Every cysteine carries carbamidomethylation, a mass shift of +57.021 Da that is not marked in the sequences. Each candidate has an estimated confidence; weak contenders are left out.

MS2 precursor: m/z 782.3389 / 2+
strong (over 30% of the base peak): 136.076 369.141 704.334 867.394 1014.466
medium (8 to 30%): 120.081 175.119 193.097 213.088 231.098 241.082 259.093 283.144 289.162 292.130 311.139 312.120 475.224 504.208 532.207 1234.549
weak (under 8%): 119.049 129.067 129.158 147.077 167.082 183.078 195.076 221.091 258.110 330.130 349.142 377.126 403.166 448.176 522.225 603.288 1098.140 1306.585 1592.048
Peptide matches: {"EEAGYFYTQGENR": "near certain"}
Modifications: none; Theoretical neutral mass: 1562.6638 Da; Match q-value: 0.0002; From protein: Glycosyl transferase family 1 domain-containing protein (SMACR_05699, A0A8S8ZNX9); Protein positions: 851-863; Measured neutral mass: 1562.663 Da; Order not fixed by the main ion series: G4-Y5, G10-E11
Peak identities:
175.12 y1
289.16 y2
475.22 y4
603.29 y5
704.33 y6
867.39 y7
1014.47 y8
1234.55 y10
259.09 b2
330.13 b3
241.08 b2-H2O
312.12 b3-H2O
369.14 b4-H2O
532.21 b5-H2O
231.10 a2
129.07 internal-AG
193.10 internal-GY-CO
221.09 internal-GY
258.11 internal-EAG
283.14 internal-YF-CO
292.13 internal-AGY
311.14 internal-YF
120.08 immonium F
136.08 immonium Y

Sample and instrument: Source species: Sordaria macrospora. For digestion, trypsin was used. Analysis was carried out on Q Exactive HF. Processing: isotope clusters collapsed and converted to charge 1; other peaks left as measured.